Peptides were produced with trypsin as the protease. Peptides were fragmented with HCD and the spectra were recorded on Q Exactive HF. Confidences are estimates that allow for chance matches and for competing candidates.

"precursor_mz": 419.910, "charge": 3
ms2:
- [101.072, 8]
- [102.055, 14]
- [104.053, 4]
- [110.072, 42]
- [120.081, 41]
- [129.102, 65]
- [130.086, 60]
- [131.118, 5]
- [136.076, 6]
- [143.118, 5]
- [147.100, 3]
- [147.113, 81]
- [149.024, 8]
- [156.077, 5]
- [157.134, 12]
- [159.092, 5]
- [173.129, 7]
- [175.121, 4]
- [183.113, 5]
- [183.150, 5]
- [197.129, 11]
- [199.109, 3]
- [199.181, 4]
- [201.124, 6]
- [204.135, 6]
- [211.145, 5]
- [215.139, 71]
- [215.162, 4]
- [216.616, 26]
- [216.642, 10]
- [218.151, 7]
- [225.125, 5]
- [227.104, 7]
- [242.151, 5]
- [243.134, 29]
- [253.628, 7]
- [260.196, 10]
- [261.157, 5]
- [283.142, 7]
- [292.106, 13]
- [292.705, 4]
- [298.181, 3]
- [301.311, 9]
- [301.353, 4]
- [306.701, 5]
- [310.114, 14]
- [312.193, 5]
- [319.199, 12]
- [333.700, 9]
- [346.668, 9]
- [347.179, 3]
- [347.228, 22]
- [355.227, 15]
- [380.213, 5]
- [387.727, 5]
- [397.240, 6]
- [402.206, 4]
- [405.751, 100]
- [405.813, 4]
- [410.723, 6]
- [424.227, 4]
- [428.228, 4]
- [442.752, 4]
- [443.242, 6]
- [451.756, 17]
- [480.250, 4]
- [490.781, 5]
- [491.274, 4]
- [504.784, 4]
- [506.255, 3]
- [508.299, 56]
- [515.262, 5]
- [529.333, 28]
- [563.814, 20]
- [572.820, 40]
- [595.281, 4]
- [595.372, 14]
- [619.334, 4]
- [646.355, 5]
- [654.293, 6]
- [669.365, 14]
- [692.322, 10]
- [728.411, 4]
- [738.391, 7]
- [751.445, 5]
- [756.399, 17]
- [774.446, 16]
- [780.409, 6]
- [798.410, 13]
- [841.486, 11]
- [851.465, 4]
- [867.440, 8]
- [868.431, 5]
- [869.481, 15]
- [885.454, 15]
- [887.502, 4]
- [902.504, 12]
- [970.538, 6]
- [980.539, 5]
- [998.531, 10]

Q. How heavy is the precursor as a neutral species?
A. The m/z less the proton mass (1.00728), all multiplied by 3, is 1256.708 Da.

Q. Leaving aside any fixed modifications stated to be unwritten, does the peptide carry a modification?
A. No.

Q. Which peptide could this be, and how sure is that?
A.
* LELQGRVDSLK 0.99

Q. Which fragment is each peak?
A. 147.113 (y1), 215.139 (a2), 129.102 (y1-H2O), 130.086 (y1-NH3), 508.299 (y9++), 572.820 (y10++), 243.134 (b2), 347.228 (y3), 563.814 (y10-H2O++), 451.756 (y8++), 774.446 (y7), 102.055 (imm E), 902.504 (y8), 260.196 (y2), 998.531 (b9), 101.072 (imm Q), 970.538 (a9), 443.242 (y8-NH3++), 225.125 (b2-H2O), 387.727 (y7++), 428.228 (internal GRVD), 442.752 (y8-H2O++)

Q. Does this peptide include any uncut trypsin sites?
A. 1 altogether: after R6.

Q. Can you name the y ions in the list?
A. y1, y2, y3, y7, y8, y9 and y10.